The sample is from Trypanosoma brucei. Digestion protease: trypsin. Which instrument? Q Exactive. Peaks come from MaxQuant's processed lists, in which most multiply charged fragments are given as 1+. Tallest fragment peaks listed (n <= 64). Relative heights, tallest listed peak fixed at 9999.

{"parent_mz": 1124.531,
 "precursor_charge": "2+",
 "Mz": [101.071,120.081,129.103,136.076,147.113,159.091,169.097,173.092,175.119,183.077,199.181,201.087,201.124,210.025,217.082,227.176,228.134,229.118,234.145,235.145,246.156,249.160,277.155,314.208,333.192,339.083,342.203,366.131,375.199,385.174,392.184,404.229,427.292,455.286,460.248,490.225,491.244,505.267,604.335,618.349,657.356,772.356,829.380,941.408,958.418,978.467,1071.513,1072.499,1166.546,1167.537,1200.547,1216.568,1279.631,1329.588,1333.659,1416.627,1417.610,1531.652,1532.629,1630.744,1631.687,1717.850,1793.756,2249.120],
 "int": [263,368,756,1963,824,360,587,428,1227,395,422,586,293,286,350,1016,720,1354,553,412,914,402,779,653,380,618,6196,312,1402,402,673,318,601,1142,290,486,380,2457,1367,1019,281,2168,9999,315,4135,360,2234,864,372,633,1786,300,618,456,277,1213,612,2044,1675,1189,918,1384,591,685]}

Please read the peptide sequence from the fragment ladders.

Taking the precursor at m/z 1124.531 with its charge of 2+, we get a neutral mass of 2247.047 Da.

y-ion ladder, read starting at the C-terminus, from H2O plus a proton (19.018):
y1 175.119: +156.101 = R
y2 246.156: +71.037 = A
y3 375.199: +129.043 = E
y4 490.225: +115.026 = D
y ion 772.356: +282.131 = a gap (residues unknown)
y ion 829.380: +57.024 = G
y ion 958.418: +129.038 = E
y ion 1071.513: +113.095 = L/I
y ion 1200.547: +129.034 = E
y ion 1329.588: +129.041 = E
y ion 1416.627: +87.039 = S
y ion 1531.652: +115.025 = D
MH+ exceeds the last y ion by 716.40, corresponding to a gap (residues unknown)

Beginning at a proton (1.007), read the b ions from the N-terminus:
b2 229.118: +228.111 = a gap that could be D + L/I, or E + V, or M + P
b3 342.203: +113.085 = L/I
b4 455.286: +113.083 = L/I
b5 618.349: +163.063 = Y

b 618.349 plus y 1531.652 differs from the neutral mass plus two protons by 99.06 = V

Combined: (228.111 Da)LLYVDSEELEG(282.131 Da)DEAR. These steps give only the mass of each gap. Leu and Ile weigh the same, so both are written L.

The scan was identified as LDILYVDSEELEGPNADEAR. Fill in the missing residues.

228.111 = LD (calculated 228.111)
282.131 = PNA (calculated 282.133)
Its calculated mass is 2247.054 Da, and the precursor gives 2247.047.

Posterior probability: 99%
Peak labels:
m/z 136.076: immonium Y
m/z 173.092: internal EA-28
m/z 175.119: y1
m/z 183.077: internal EA-18
m/z 199.181: internal IL-28
m/z 201.087: internal EA
m/z 201.124: a2
m/z 217.082: internal SE
m/z 227.176: internal IL
m/z 229.118: b2
m/z 246.156: y2
m/z 249.160: internal LY-28
m/z 277.155: internal LY
m/z 314.208: a3
m/z 342.203: b3
m/z 375.199: y3
m/z 427.292: a4
m/z 455.286: b4
m/z 490.225: y4
m/z 505.267: internal DILY
m/z 618.349: b5
m/z 772.356: y7
m/z 829.380: y8
m/z 941.408: y9-17
m/z 958.418: y9
m/z 1071.513: y10
m/z 1200.547: y11
m/z 1329.588: y12
m/z 1416.627: y13
m/z 1531.652: y14